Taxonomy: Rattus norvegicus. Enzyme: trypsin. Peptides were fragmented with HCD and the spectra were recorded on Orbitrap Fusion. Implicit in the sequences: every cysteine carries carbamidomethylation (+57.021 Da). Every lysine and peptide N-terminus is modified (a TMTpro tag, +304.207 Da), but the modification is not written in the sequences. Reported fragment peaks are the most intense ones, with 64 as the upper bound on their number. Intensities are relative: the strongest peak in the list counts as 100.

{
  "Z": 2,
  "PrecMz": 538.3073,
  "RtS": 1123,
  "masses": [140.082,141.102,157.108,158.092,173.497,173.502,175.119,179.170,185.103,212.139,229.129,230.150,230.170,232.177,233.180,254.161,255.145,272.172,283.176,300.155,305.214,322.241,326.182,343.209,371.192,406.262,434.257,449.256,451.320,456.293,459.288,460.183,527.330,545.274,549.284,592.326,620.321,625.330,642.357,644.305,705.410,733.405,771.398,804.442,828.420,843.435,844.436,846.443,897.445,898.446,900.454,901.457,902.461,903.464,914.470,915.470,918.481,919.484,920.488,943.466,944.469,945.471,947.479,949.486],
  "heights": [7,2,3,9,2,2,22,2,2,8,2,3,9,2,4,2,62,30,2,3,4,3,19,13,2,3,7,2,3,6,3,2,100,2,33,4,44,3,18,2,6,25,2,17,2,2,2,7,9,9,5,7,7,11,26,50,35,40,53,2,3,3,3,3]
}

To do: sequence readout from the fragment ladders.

The neutral mass of the precursor (m/z 538.3073, 2+) is 1074.600 Da.

y ions read from the C-terminal end; the starting point is water plus a proton (19.018):
y1 175.119: +156.101 = R
y2 272.172: +97.053 = P
y3 343.209: +71.037 = A
y4 456.293: +113.084 = L/I
y5 527.330: +71.037 = A
y6 642.357: +115.027 = D
Difference between MH+ and the last y ion: 433.25 = E with the terminal +304.21

The b-ion series, read from the N-terminus, with a start of 1.007 (one proton):
b1 434.257: +433.250 = E with the terminal +304.21
b2 549.284: +115.027 = D
b3 620.321: +71.037 = A
b4 733.405: +113.084 = L/I
b5 804.442: +71.037 = A
From the final b ion to the whole peptide (MH+ minus water): 253.15 = a gap (could be P + R, in either order)

Calculated mass 1074.599 Da; matched peptide EDAIAPR. These steps cannot tell L from I.

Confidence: firm, 99%
Fragment ions: 175.119 y1; 272.172 y2; 343.209 y3; 456.293 y4; 527.330 y5; 642.357 y6; 434.257 b1; 549.284 b2; 620.321 b3; 733.405 b4; 804.442 b5; 157.108 y1-H2O; 158.092 y1-NH3; 254.161 y2-H2O; 255.145 y2-NH3; 326.182 y3-NH3; 625.330 y6-NH3; 406.262 a1; 592.326 a3; 705.410 a4; 300.155 int. DAI; 371.192 int. DAIA; 305.214 tag ion